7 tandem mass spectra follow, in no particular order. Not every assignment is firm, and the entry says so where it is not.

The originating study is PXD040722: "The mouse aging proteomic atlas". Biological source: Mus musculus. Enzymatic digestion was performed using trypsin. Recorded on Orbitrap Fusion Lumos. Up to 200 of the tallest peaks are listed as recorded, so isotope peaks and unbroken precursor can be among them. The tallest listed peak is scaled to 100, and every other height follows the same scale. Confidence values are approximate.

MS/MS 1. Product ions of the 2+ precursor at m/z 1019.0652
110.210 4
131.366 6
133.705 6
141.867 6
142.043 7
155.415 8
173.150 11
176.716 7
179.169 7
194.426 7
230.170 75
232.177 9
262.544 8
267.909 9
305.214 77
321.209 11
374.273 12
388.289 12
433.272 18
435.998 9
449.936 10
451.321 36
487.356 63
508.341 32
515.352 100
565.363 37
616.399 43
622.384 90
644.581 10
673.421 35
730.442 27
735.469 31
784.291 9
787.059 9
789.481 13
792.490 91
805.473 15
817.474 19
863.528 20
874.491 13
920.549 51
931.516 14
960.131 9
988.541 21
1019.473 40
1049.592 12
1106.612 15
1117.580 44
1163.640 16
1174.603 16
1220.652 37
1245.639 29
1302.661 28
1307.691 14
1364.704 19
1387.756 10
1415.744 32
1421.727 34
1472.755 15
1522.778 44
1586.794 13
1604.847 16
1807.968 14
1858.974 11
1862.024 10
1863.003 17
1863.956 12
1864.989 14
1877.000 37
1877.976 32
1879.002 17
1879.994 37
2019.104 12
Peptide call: (tmtpro)-PITGGSGGGEGAGLGGGK(tmtpro) (near certain)
Error: +0.5 ppm
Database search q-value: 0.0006
Order not shown by the fragments: P1-I2
Interpreted peaks:
cleaved tag 305.21
a1 374.27
y1 451.32
a2 487.36
y2 508.34
b2 515.35
y3 565.36
b3 616.40
y4 622.38
b4 673.42
b5 730.44
y5 735.47
a6 789.48
y6 792.49
b6 817.47
y7 863.53
b7 874.49
y8 920.55
b8 931.52
b9 988.54
y9 1049.59
y10 1106.61
b10 1117.58
y11 1163.64
b11 1174.60
y12 1220.65
b12 1245.64
b13 1302.66
y13 1307.69
y14 1364.70
a14 1387.76
b14 1415.74
y15 1421.73
b15 1472.76
y16 1522.78

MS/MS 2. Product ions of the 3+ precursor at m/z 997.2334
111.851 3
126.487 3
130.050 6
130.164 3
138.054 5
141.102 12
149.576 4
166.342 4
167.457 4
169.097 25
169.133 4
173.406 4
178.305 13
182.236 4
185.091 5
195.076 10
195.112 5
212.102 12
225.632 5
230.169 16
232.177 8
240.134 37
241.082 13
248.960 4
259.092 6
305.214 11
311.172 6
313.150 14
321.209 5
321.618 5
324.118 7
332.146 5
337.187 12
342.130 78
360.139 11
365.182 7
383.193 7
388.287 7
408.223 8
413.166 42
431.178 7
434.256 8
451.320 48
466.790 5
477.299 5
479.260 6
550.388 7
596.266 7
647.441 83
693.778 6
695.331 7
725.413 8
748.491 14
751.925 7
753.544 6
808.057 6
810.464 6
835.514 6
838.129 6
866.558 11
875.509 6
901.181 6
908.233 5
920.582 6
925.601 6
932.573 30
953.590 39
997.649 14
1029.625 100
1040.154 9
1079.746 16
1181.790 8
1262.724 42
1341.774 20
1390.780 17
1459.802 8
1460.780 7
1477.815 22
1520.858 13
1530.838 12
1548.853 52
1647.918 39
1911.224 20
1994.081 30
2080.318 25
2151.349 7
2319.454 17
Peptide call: (tmtpro)-EK(tmtpro)SPPDQSAVPNTPPSTPVK(tmtpro) via the M+1 peak (near certain)
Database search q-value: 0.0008
Order not shown by the fragments: P4-D6, P11-T13
Interpreted peaks:
int(SP) 185.09
int(PP) 195.11
int(PN) 212.10
cleaved tag 305.21
int(VPN) 311.17
int(PNT) 313.15
int(TPPS) 383.19
b1 434.26
y1 451.32
y6^2+ 466.79
b3^2+ 477.30
y2 550.39
int(PPDQSA) 596.27
y3 647.44
y4 748.49
y5 835.51
b2 866.56
a3 925.60
y6 932.57
b3 953.59
y7 1029.63
b6 1262.72
y10 1341.77
b7 1390.78
b8-H2O 1459.80
b8-NH3 1460.78
b8 1477.82
a9 1520.86
b9-H2O 1530.84
b9 1548.85
b10 1647.92

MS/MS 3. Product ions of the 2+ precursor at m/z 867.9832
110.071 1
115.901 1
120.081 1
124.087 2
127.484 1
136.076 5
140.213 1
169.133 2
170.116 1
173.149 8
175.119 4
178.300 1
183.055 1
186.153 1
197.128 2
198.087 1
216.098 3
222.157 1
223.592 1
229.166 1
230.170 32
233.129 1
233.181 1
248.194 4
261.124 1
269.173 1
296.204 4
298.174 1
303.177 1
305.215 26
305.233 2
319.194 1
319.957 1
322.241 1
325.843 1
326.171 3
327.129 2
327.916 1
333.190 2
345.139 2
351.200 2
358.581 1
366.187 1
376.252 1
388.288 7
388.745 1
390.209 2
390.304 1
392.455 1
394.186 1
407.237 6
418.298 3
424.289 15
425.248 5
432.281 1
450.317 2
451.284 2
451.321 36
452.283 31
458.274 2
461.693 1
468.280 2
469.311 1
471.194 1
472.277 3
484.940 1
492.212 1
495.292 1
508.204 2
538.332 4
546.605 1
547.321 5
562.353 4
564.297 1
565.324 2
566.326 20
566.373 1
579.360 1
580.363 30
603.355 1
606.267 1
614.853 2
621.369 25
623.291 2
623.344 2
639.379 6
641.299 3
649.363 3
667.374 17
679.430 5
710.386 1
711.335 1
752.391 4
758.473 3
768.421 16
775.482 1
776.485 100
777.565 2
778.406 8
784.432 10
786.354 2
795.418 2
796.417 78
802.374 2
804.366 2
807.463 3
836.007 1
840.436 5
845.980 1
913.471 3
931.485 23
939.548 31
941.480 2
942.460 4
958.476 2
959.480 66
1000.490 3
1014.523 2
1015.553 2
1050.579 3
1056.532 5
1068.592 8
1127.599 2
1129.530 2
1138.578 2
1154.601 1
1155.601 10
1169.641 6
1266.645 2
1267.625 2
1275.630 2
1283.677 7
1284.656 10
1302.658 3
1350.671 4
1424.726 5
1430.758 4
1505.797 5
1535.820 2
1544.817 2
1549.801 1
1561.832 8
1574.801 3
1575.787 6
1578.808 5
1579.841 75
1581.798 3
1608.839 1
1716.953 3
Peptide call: (tmtpro)-FNTEYPVEK(tmtpro) (near certain)
Error: +1.9 ppm
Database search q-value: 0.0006
Order not shown by the fragments: none
Interpreted peaks:
Imm-F 120.08
Imm-Y 136.08
int(PV-CO) 169.13
int(PV) 197.13
int(NT-H2O) 198.09
int(NT) 216.10
int(YP-CO) 233.13
int(YP) 261.12
cleaved tag 305.22
int(PVE) 326.17
int(NTE-H2O) 327.13
int(NTE) 345.14
y4^2+ 388.75
a1 424.29
y1 451.32
b1 452.28
int(NTEY) 508.20
a2 538.33
y2-H2O 562.35
b2 566.33
y2 580.36
a3 639.38
b3-H2O 649.36
b3 667.37
y3 679.43
y4-H2O 758.47
a4 768.42
y4 776.49
b4-H2O 778.41
b4 796.42
a5 931.49
y5 939.55
b5-NH3 942.46
b5 959.48
y6-H2O 1050.58
b6 1056.53
y6 1068.59
b7-NH3 1138.58
b7 1155.60
y7 1169.64
b8-H2O 1266.65
b8-NH3 1267.63
y8 1283.68
b8 1284.66

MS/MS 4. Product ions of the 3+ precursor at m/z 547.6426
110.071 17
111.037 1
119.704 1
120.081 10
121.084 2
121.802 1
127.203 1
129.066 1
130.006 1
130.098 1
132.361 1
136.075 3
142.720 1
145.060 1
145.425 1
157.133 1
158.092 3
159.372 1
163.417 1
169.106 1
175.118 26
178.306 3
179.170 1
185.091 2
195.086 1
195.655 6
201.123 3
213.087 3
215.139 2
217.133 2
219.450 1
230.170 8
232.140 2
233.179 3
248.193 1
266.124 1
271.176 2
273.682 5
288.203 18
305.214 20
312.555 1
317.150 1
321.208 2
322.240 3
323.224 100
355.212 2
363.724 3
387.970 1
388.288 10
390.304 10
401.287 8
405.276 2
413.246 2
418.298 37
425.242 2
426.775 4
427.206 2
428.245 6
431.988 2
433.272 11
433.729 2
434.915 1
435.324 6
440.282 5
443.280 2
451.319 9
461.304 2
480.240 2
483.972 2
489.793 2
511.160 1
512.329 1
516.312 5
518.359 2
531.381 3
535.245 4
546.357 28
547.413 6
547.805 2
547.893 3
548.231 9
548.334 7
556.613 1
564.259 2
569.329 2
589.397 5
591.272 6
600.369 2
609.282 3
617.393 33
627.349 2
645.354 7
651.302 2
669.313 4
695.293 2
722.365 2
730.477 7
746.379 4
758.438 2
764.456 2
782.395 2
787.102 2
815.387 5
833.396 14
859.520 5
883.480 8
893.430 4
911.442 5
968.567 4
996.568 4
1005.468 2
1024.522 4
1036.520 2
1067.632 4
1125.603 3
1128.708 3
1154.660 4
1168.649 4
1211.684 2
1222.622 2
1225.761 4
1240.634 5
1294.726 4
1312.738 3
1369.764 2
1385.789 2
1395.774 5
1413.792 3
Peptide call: (tmtpro)-IQAIELEDLLR with an aluminium ion in place of three protons (+23.958 Da); the site is not settled (very likely)
Interpreted peaks:
y1-NH3 158.09
y1 175.12
y2-NH3 271.18
y2 288.20
cleaved tag 305.21
a1 390.30
y3 401.29
b1 418.30
int(E(al)LED) 511.16
y4 516.31
a2 518.36
a3 589.40
b3-NH3 600.37
b3 617.39
y5-H2O 627.35
y5 645.35
b4 730.48
y6 758.44
b5 883.48
y7-H2O 893.43
y7 911.44
a6 968.57
b6 996.57
y8 1024.52
b7 1125.60
b8-H2O 1222.62
b8 1240.63

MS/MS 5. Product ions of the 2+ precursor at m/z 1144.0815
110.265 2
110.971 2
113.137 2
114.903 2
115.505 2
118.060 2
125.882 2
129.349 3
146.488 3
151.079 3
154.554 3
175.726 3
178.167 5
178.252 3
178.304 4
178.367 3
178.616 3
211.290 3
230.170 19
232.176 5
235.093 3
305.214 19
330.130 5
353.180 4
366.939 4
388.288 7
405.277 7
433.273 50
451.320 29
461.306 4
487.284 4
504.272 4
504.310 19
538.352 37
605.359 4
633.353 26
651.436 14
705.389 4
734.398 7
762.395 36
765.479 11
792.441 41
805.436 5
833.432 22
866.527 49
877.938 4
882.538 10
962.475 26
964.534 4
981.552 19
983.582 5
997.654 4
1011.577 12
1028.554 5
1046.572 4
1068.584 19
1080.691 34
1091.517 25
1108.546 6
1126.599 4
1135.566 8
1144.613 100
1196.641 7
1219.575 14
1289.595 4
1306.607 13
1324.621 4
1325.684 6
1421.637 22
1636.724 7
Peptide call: (tmtpro)-QAEEAEEQSN(deam)TNLSK(tmtpro) (near certain)
Error: +0.5 ppm
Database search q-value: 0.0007
Order not shown by the fragments: none
Interpreted peaks:
cleaved tag 305.21
int(AEE) 330.13
a1 405.28
b1 433.27
y1 451.32
b2-NH3 487.28
b2 504.31
y2 538.35
a3 605.36
b3 633.35
y3 651.44
a4 734.40
b4 762.40
y4 765.48
a5 805.44
b5 833.43
y5 866.53
b6 962.48
y6-NH3 964.53
y6 981.55
y7 1068.58
b7 1091.52
precursor-NH3^2+ 1135.57
y8 1196.64
b8 1219.58
b9 1306.61
y9 1325.68
b10 1421.64
b12 1636.72

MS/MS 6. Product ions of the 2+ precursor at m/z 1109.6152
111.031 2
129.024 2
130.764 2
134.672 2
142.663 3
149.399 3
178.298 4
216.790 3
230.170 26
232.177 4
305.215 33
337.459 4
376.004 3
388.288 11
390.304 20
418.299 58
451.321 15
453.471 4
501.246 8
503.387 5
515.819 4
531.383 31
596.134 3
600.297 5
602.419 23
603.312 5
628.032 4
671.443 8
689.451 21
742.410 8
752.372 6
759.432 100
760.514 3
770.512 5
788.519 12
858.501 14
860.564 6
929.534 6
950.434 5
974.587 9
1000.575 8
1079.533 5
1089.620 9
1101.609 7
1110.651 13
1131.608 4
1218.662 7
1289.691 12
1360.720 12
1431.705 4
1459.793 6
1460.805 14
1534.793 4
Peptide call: (tmtpro)-LIASVADDEAAVPN(-nh3)NK(tmtpro) (long shot) / (tmtpro)-LIASVADDEAAVPNN(-nh3)K(tmtpro) (long shot)
Too few site-determining ions to place the modification firmly.
Interpreted peaks, assuming the first:
cleaved tag 305.22
a1 390.30
b1 418.30
y1 451.32
a2 503.39
b2 531.38
b3 602.42
b4-H2O 671.44
b4 689.45
y4-NH3 742.41
y4 759.43
b5-H2O 770.51
b5 788.52
y5 858.50
y6 929.53
b7 974.59
y7 1000.58
b8 1089.62
b9 1218.66
b10 1289.69
b11 1360.72
b12 1459.79

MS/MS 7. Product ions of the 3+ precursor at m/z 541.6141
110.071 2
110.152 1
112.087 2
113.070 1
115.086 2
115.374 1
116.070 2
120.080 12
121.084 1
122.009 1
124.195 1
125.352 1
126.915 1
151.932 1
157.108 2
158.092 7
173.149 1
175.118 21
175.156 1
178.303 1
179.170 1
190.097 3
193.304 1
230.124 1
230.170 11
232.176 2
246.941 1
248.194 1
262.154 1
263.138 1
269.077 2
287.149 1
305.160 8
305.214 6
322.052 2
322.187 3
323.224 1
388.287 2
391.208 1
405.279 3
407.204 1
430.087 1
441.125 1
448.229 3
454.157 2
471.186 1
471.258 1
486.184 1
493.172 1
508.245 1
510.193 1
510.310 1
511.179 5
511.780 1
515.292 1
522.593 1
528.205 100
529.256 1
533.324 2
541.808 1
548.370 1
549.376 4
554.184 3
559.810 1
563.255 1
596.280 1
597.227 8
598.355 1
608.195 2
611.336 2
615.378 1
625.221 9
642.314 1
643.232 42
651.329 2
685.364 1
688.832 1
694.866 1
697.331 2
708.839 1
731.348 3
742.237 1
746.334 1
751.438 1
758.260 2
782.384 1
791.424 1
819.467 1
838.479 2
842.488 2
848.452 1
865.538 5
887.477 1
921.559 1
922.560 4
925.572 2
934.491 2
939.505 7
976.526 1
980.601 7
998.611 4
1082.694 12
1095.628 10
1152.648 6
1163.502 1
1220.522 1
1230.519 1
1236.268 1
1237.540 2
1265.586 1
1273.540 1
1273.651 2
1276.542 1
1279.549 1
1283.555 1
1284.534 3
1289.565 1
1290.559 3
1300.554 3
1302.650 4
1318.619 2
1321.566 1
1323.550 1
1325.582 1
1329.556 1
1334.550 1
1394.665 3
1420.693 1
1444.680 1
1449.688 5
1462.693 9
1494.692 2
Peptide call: [+304.2071]-QK[+304.2071]DN[+0.9840]GC[+45.9877]FR (very likely)
Interpreted peaks:
Imm-R-NH3 112.09
Imm-F 120.08
Imm-F isotope 121.08
y1-H2O 157.11
y1-NH3 158.09
y1 175.12
y2-NH3 305.16
cleaved tag 305.21
int(N[+0.9840]GC[+45.9877]) 322.05
y2 322.19
a1 405.28
y3-NH3 454.16
y3 471.19
y4-H2O 510.19
y4-NH3 511.18
y4 528.21
y5 643.23
b6^2+ 651.33
y6 758.26
b3 980.60
b4 1095.63
b5 1152.65